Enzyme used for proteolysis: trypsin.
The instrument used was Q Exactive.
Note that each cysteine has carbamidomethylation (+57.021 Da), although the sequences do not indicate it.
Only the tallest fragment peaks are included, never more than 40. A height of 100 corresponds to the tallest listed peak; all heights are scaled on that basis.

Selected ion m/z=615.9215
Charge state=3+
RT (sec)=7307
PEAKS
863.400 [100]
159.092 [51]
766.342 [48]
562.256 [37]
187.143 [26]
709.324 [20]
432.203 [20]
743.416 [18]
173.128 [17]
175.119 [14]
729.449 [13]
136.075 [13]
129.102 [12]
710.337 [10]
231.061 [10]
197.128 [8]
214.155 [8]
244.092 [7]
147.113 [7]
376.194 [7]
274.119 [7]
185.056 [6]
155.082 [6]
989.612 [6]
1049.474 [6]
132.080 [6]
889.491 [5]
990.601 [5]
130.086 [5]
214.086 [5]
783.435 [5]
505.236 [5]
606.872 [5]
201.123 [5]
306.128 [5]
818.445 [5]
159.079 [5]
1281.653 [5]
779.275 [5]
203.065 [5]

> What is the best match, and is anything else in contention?
* DDQGSFM(ox)WPGFGENSR, 99%

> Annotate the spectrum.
[(155.082, "internal PG"), (159.092, "W immonium"), (175.119, "y1"), (203.065, "a2"), (231.061, "b2"), (244.092, "internal DQ"), (376.194, "y3"), (432.203, "y8^2+"), (505.236, "y4"), (562.256, "y5"), (709.324, "y6"), (766.342, "y7"), (863.400, "y8"), (1049.474, "y9")]

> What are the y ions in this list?
y1, y3, y4, y5, y6, y7, y8 and y9.

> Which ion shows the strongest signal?
You are looking at y8 at m/z 863.400, which corresponds to the last 8 residues (PGFGENSR), charge 1+.